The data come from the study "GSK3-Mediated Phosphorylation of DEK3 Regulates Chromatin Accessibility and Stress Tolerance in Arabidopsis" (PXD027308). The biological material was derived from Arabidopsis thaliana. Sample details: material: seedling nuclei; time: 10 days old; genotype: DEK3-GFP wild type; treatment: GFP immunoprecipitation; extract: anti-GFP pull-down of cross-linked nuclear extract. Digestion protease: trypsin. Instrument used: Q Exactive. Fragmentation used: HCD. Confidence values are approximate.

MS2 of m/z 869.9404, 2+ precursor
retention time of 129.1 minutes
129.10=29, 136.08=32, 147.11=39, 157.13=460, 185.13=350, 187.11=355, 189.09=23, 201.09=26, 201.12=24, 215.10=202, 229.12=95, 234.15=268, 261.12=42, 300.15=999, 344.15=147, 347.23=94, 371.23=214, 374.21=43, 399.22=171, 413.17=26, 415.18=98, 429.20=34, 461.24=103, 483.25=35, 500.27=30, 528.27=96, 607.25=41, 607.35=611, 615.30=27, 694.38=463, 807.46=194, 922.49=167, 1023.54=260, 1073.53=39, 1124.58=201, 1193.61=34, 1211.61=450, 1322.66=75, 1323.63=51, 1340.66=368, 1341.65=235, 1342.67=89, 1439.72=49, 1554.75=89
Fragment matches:
ion	m/z
b3	300.15
y5	607.35
y6	694.38
a2	157.13
y11	1211.61
y12	1340.66
int. DV-28	187.11
b2	185.13
y2	234.15
y9	1023.54
a4	371.23
int. DV	215.10
y10	1124.58
y7	807.46
b4	399.22
y8	922.49
int. DVE	344.15
int. ISPY	461.24
b5	528.27
int. ID	229.12
y3	347.23
y14	1554.75
y12-18	1322.66
y12-17	1323.63
y13	1439.72
int. PYL	374.21
int. PY	261.12
y1	147.11
y11-18	1193.61
imm Y	136.08
a5	500.27
y1-18	129.10
b6	615.30
int. IS	201.12
int. ST	189.09
Proposed sequence: AIDVESTTDISPYLSK, probability 0.99
Molecular formula: C76H123N17O29 | Calculated mass: 1737.8673 Da | Precursor mass error: -0.6 ppm | Share of listed intensity explained: 92% | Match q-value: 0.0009 | Order not shown by the fragments: A1-I2, P12-Y13